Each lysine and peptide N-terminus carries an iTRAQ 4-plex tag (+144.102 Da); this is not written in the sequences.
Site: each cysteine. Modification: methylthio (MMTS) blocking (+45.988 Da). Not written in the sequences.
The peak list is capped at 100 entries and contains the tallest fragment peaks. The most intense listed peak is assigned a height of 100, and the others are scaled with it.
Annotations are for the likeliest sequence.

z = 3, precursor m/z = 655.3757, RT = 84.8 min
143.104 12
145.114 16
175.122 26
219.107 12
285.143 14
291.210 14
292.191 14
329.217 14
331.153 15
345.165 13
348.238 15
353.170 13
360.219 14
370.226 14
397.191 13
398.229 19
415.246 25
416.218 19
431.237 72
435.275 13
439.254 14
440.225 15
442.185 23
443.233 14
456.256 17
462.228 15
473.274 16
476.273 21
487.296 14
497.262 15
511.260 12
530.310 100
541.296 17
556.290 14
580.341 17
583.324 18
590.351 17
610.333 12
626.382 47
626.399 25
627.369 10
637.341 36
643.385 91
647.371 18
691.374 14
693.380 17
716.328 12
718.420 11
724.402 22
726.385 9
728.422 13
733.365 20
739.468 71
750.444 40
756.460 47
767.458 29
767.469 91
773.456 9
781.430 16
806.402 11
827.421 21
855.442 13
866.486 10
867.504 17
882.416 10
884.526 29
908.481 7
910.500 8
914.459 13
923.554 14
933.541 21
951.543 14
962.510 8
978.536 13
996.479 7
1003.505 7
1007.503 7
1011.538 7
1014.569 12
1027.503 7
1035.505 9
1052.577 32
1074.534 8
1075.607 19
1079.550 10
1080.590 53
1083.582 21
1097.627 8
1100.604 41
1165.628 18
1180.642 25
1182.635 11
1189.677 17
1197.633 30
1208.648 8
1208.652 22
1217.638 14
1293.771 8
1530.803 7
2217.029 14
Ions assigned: 175.122: y1 +R; 431.237: y5; 530.310: y6 +V; 643.385: y7 +L; 756.460: y8 +L; 884.526: y9 +Q; 1100.604: y11 +SE; 415.246: b2 +NR; 767.469: b6; 951.543: b8 +PS; 476.273: b8²⁺; 1080.590: b9 +E; 1208.652: b10 +Q; 767.458: b13²⁺ +LLV; 370.226: y8-NH3²⁺; 867.504: y9-NH3; 1083.582: y11-NH3; 1180.642: y12-NH3; 647.371: y13-NH3²⁺; 398.229: b2-NH3; 750.444: b6-NH3; 933.541: b8-H2O; 739.468: a6; 923.554: a8
Candidates, best first: {"NRPAAIPSEQLLVGAGAR": 0.99}
Modified residues: only the fixed ones | Elemental formula: C82[13C]3H146N27[15N]O25 | Theoretical neutral mass: 1963.1085 Da | Matched intensity: 46% | Source protein: NHL repeat protein (DN052_04090, A0A2W1K616) | Protein positions: 14-31 | Protein's organism: Acidithiobacillus ferrooxidans | Observed mass: 1963.105 Da | Stretches of unproven order: N1-R2, P3-I6, G14-A17

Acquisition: Material from Acidithiobacillus ferrooxidans ATCC 53993 was analysed. Conditions of this sample: strain: ATCC 53993; material: cells; itraq mix: control (114), adapted to 100 mM CdSO4 (115), 60 min shock in 75 mM CdSO4 (116). Protease used: trypsin. These spectra were measured on TripleTOF 5600.